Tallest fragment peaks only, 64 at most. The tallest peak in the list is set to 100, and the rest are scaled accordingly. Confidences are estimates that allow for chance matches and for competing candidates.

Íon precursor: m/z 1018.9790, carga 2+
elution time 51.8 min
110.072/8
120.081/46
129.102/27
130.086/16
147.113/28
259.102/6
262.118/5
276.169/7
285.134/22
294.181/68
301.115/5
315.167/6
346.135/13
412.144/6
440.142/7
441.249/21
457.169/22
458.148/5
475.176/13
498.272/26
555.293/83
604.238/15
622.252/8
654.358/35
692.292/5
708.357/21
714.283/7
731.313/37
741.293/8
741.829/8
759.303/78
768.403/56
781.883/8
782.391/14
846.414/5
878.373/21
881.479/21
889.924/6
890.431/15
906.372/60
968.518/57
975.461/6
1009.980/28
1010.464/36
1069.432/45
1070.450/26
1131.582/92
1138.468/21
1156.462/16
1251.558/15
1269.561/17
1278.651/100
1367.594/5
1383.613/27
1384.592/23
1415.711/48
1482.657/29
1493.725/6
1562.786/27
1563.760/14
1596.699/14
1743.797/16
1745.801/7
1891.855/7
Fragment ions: 147.11 y1 +K, 294.18 y2 +F, 441.25 y3 +F, 498.27 y4 +G, 555.29 y5 +G, 654.36 y6 +V, 768.40 y7 +N, 881.48 y8 +I, 968.52 y9 +S, 1131.58 y10 +Y, 1278.65 y11 +F, 1415.71 y12 +H, 708.36 y12 2+, 1562.79 y13 +F, 781.88 y13 2+, 846.41 y14 2+ +E, 889.92 y15 2+ +S, 975.46 y17 2+ +GN, 259.10 b3 +SGN, 346.14 b4 +S, 475.18 b5 +E, 622.25 b6 +F, 759.30 b7 +H, 906.37 b8 +F, 1069.43 b9 +Y, 1156.46 b10 +S, 1269.56 b11 +I, 1383.61 b12 +N, 692.29 b12 2+, 1482.66 b13 +V, 741.83 b13 2+, 1596.70 b15 +GG, 1743.80 b16 +F, 129.10 y1-H2O, 130.09 y1-NH3, 276.17 y2-H2O, 457.17 b5-H2O, 458.15 b5-NH3, 604.24 b6-H2O, 741.29 b7-H2O, 1138.47 b10-H2O, 1251.56 b11-H2O, 731.31 a7, 878.37 a8, 1009.98 p-H2O 2+, 1010.46 p-NH3 2+, 262.12 internal GGF, 285.13 internal FH, 315.17 internal SIN, 110.07 imm. H, 120.08 imm. F, 782.39 y13 2+ isotope
Candidates, best first: {"SGNSEFHFYSINVGGFFK": 0.99}
Calculated monoisotopic mass: 2035.9428 Da | Precursor mass error: +0.3 ppm | Matched intensity: 92% | Backbone bonds with an ion: 16 of 17 | Taxon: Homo sapiens | Observed mass: 2035.943 Da | Residues whose order the peaks leave open: G2-N3

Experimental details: This one is from Homo sapiens. Which fragmentation method? HCD.